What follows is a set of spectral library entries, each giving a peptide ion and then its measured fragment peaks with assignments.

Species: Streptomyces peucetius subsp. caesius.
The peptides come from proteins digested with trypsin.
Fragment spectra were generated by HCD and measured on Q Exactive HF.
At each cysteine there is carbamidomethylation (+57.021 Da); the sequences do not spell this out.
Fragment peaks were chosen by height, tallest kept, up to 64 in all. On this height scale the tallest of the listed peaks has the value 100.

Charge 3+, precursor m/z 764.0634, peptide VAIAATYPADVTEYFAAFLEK
169.098/13 <int(PA)>
171.113/38 <b2>
185.129/18 <int(AI)>
187.108/12
191.118/8 <int(FA-CO)>
203.103/13 <int(TE-CO)>
213.087/9 <int(TE-H2O)>
219.114/19 <int(FA)>
226.119/19 <int(AAT-H2O)>
231.097/20 <int(TE)>
233.166/10 <int(FL-CO)>
237.124/8 <int(TY-CO)>
239.174/15
242.150/16
244.131/11 <int(AAT)>
256.166/23 <int(AIA)>
258.145/29 <y2-H2O>
261.160/9 <int(FL)>
265.118/11 <int(TY)>
276.157/29 <y2>
283.144/15 <int(YF-CO)>
284.124/100 <int(PAD)>
284.197/31 <b3>
290.150/27 <int(FAA)>
298.141/10
301.495/10
311.140/11 <int(YF)>
313.187/20
327.203/10 <int(AIAA)>
339.204/9
355.193/16
355.236/13 <b4>
382.176/10 <int(YFA)>
383.192/27 <int(PADV)>
389.183/9
389.240/40 <y3>
396.226/12
403.233/11 <int(AAFL)>
410.239/11
414.236/10
417.215/10
438.272/9
447.187/12 <int(YPAD)>
466.230/25
484.239/10 <int(PADVT)>
488.252/12
509.309/18 <b6-H2O>
527.321/12 <b6>
536.308/50 <y4>
559.292/16
577.295/13
595.272/9
601.335/14
607.346/40 <y5>
613.282/9 <int(PADVTE)>
629.293/9
672.374/33 <b7-H2O>
678.384/60 <y6>
690.378/11 <b7>
825.454/66 <y7>
988.516/59 <y8>
1117.556/25 <y9>
1218.599/33 <y10>
1600.790/12 <y14>
Confidence: very high, 99%

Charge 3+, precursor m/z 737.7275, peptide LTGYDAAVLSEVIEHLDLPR
152.107/21
159.077/17 <int(TG)>
169.134/19
171.113/17 <int(AV)>
175.119/50 <y1>
183.150/39 <int(LP-CO)>
185.165/19
187.071/23 <int(DA)>
187.108/16
187.144/83 <a2>
193.097/38
197.129/44 <b2-H2O>
201.124/25 <int(LS)>
211.145/31 <int(LP)>
215.139/61 <b2>
217.083/16 <int(SE)>
224.053/16
224.079/18
242.151/54 <int(AAV)>
254.150/60 <b3-H2O>
258.109/55 <int(DAA)>
272.171/47 <y2>
300.156/21
301.516/18
310.212/20
313.188/22
316.156/16
336.121/33 <int(GYD)>
357.176/29 <int(DAAV)>
385.256/96 <y3>
407.154/20 <int(GYDA)>
407.228/19
437.167/20 <int(TGYD)>
450.247/23
478.194/31
483.251/16 <y4-NH3>
500.283/31 <y4>
521.281/34
613.365/22 <y5>
622.331/55
654.349/23 <y11 2+>
689.875/26
710.896/31 <y12 2+>
712.366/28
721.400/53
750.428/65 <y6>
755.350/46
759.451/26
760.434/32 <y13 2+>
834.483/44
879.464/76 <y7>
905.523/45
959.537/20
965.485/25
992.555/88 <y8>
1033.576/33
1064.554/33
1091.612/51 <y9>
1220.662/32 <y10>
1307.700/100 <y11>
1378.739/23
1420.779/77 <y12>
1519.840/18 <y13>
1520.835/20 <y13 13C>
Confidence: very high, 99%

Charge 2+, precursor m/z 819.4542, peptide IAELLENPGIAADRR
120.081/3
129.102/4
136.076/9
143.118/4
157.134/7 <a2>
175.119/36 <y1>
183.149/4
185.129/17 <b2>
197.128/4
201.087/4 <int(AE)>
224.115/6
226.119/3
227.176/4 <int(LL)>
243.135/8 <int(EL)>
260.088/6
301.521/5
303.215/3
304.162/5
313.211/8 <y2-H2O>
314.169/28 <b3>
331.220/47 <y2>
356.218/3 <int(ELL)>
396.199/4
399.262/5 <a4>
427.256/17 <b4>
428.248/8 <y8 2+>
485.263/17 <y9 2+>
492.257/5
509.284/3
512.349/4
522.307/3
525.268/7 <int(PGIAAD)>
556.301/6
571.300/3 <y5-NH3>
606.327/3 <y11 2+>
662.870/10 <y12 2+>
681.369/3
691.428/12
704.434/4
718.438/7
719.428/18
727.390/6 <y13 2+>
762.915/5 <y14 2+>
766.398/4 <b7-NH3>
783.424/6 <b7>
790.494/88
791.497/100
795.441/4
810.442/4 <p-H2O 2+>
810.943/6 <p-NH3 2+>
837.473/8 <y8-H2O>
838.459/17 <y8-NH3>
855.482/9 <y8>
920.438/16
952.520/9
953.504/3
969.520/4 <y9>
976.457/4
984.965/5
1080.562/3 <y10-H2O>
1081.540/9 <y10-NH3>
1194.635/5 <y11-NH3>
1463.794/5 <b14>
1481.807/9
Confidence: very high, 99%